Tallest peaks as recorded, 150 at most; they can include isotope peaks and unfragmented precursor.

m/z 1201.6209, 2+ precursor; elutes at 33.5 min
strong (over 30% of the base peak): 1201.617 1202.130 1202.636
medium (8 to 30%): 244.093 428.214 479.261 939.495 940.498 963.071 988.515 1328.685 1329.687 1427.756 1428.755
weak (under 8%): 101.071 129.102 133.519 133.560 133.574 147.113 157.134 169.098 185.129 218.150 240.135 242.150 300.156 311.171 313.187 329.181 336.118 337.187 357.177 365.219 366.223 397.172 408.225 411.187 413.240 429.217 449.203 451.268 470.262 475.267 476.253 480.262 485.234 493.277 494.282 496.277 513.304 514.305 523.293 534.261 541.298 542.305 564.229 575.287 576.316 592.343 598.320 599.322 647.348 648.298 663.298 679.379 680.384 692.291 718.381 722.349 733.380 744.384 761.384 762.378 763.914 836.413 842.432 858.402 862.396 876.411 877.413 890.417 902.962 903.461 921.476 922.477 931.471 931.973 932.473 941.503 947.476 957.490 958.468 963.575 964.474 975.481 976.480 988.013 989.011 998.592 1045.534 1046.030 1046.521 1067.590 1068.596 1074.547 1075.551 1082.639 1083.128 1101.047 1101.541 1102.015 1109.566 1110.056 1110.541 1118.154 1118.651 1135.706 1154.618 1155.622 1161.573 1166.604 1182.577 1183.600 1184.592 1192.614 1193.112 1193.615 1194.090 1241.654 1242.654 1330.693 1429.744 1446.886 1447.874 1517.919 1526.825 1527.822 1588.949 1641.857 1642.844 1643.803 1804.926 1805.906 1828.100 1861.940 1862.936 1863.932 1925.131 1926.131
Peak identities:
1201.617: prec²⁺
428.214: b4
939.495: y8
1328.685: y12
1329.687: y12+i
940.498: y8+i
244.093: internal-QD
1427.756: y13
988.515: y18²⁺+i
1428.755: y13+i
1193.112: prec-NH3²⁺
365.219: y3
541.298: b5
493.277: y4
931.973: y17²⁺+i
1862.936: y17+i
513.304: a5
1241.654: y11
931.471: y17²⁺
975.481: b9
988.013: y18²⁺
1641.857: y15
876.411: b8
598.320: b6
1193.615: prec-NH3²⁺+i
1861.940: y17
357.177: internal-IQD
313.187: b3
1526.825: y14
429.217: b4+i
1154.618: y10
1527.822: y14+i
679.379: y6
1109.566: y20²⁺
1046.030: y19²⁺+i
157.134: a2
761.384: b7
1101.541: y20-NH3²⁺+i
1074.547: b10
1242.654: y11+i
1101.047: y20-NH3²⁺
1067.590: y9
185.129: b2
218.150: y2
976.480: b9+i
101.071: immonium Q
1155.622: y10+i
1192.614: prec-H2O²⁺
989.011: y18²⁺+2i
592.343: y5
1045.534: y19²⁺
877.413: b8+i
476.253: y4-NH3
1068.596: y9+i
1330.693: y12+2i
903.461: y16²⁺+i
1863.932: y17+2i
1075.551: b10+i
932.473: y17²⁺+2i
129.102: y1-H2O
902.962: y16²⁺
542.305: b5+i
411.187: b4-NH3
514.305: a5+i
494.282: y4+i
941.503: y8+2i
1804.926: y16
147.113: y1
449.203: internal-DIGY
599.322: b6+i
475.267: y4-H2O
575.287: internal-PYSVQ
680.384: y6+i
1161.573: b11
470.262: internal-IQDI
336.118: internal-GYD
366.223: y3+i
922.477: y8-H2O+i
242.150: internal-IQ
858.402: b8-H2O
763.914: y14²⁺
722.349: internal-PYSVQF
921.476: y8-H2O
523.293: b5-H2O
Possible identities:
1. AIQDIGYDVVSSSKPYSVQFAK (confidence 99%)
Modifications: none | Elemental formula: C109H168N26O35 | Precursor mass error: +4.5 ppm | Share of listed intensity explained: 57% | Bond coverage: 19 of 21 | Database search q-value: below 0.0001

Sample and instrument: The sample is from Akkermansia muciniphila ATCC BAA-835. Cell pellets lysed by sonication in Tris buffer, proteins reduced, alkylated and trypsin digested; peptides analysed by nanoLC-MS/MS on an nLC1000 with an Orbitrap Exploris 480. Recorded for this sample: strain: MucT (ATCC BAA-835); material: cells; medium: basal medium; treatment: vehicle control; time: 12 h. Enzymatic digestion was performed using trypsin. Instrument and fragmentation method: Orbitrap Exploris 480, HCD.